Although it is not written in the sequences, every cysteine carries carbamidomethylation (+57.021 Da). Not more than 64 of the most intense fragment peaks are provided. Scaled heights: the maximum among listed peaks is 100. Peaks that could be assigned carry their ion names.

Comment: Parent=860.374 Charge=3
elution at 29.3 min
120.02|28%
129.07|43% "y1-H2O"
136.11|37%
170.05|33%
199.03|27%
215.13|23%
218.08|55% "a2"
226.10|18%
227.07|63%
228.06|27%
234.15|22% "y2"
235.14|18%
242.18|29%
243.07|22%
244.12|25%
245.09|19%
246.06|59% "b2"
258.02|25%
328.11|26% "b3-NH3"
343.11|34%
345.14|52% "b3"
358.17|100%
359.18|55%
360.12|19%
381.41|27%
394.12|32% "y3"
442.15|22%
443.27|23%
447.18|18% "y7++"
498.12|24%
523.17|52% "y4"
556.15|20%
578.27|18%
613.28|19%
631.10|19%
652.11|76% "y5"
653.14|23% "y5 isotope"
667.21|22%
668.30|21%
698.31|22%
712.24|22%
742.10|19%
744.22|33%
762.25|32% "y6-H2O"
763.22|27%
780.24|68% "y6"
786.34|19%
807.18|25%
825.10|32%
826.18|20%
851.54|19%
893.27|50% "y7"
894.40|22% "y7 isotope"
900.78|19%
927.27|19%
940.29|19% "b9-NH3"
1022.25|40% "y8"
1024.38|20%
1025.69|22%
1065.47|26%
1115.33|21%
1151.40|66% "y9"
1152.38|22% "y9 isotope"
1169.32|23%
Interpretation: NMVGPEDVDETLQEEIQEECSK
ID confidence: 90%
Modifications: only the fixed ones; Chemical formula: C104H167N27O45S2; Share of listed intensity explained: 39%; Cleavages seen: 10 of 21; Measured neutral mass: 2578.100 Da; Order taken from the database: N1-M2, G4-Q13, S21-K22

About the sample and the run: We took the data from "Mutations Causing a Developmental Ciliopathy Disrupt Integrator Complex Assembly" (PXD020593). Species listed for the study: Drosophila melanogaster and Homo sapiens. Sample conditions: strain: S2. The peptides result from digestion with trypsin. MS/MS acquired on Orbitrap Fusion. The fragment scans are low resolution (about ±0.5 m/z).